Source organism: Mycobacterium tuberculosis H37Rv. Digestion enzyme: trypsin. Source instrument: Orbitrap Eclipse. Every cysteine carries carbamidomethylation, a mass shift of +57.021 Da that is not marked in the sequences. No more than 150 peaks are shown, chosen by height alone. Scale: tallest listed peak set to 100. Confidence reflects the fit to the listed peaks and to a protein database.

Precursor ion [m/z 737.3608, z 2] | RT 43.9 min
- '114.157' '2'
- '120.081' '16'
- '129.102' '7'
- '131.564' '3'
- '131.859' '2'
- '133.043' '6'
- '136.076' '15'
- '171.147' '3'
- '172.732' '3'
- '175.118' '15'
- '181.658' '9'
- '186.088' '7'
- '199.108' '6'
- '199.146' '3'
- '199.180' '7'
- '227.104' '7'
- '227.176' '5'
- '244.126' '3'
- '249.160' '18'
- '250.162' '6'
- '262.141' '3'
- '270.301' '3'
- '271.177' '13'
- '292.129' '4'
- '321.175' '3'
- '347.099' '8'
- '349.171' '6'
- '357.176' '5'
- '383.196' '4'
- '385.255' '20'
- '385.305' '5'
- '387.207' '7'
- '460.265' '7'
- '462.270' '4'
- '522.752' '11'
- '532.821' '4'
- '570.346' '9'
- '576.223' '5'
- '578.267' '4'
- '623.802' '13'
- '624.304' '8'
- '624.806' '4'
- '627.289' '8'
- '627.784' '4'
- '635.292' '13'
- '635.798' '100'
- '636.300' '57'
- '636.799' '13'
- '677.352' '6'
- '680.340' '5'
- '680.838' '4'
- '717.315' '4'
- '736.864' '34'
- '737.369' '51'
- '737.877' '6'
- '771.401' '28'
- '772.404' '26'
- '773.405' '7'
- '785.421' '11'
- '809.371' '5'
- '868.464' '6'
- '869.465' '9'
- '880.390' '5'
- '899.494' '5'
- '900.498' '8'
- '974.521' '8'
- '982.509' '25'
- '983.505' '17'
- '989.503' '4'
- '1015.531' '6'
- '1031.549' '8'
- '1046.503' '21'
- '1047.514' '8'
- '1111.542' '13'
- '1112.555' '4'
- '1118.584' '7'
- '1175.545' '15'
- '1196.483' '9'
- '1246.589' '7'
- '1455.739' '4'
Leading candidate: AGGLEGGM(+15.99)TNGQPLR
Estimated probability: 0.99
Other candidates: none in contention
Mods: oxidation on M8 | Calculated monoisotopic mass: 1472.7042 Da | Precursor mass error: +1.9 ppm | Matched intensity: 20% | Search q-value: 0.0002 | Source protein: Chorismate synthase (aroC, P9WPY1) | Protein's organism: Mycobacterium tuberculosis | Stretches of unproven order: A1-G3, G6-M8, T9-Q12, P13-L14
Peak labels:
175.118 → y1
186.088 → b3
271.177 → y2-NH3
385.255 → y3
785.421 → y7
868.464 → y8-CH4SO
982.509 → y10-CH4SO
983.505 → y10-CH4SO isotope
1046.503 → y10
1047.514 → y10 isotope
1111.542 → y11-CH4SO
1112.555 → y11-CH4SO isotope
1175.545 → y11